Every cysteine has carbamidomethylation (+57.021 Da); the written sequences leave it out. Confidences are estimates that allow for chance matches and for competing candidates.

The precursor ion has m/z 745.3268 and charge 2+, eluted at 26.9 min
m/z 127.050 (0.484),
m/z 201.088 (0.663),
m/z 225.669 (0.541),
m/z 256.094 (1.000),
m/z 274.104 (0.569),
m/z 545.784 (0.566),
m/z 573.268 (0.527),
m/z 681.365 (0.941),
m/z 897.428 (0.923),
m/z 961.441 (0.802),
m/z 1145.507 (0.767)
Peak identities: b2-H2O = 127.050, int(EA) = 201.088, b3-H2O = 256.094, b3 = 274.104, y11++ = 573.268, y9-CH4SO = 897.428, y9 = 961.441, y11 = 1145.507
What it could be:
1. GSEAPSPEAGPDTM[+15.9949]K (confidence 60%)
Observed mass: 1488.639 Da

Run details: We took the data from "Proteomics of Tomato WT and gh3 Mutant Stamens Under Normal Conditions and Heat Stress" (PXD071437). This sample is of Solanum lycopersicum origin. Stamens ground, lysed in SDT buffer, FASP tryptic digestion, nano-UPLC coupled to Q Exactive Plus orbitrap mass spectrometer. Experimental condition: strain: Micro-Tom; material: stamens from 10 mm floral buds. Protein digestion was performed with trypsin.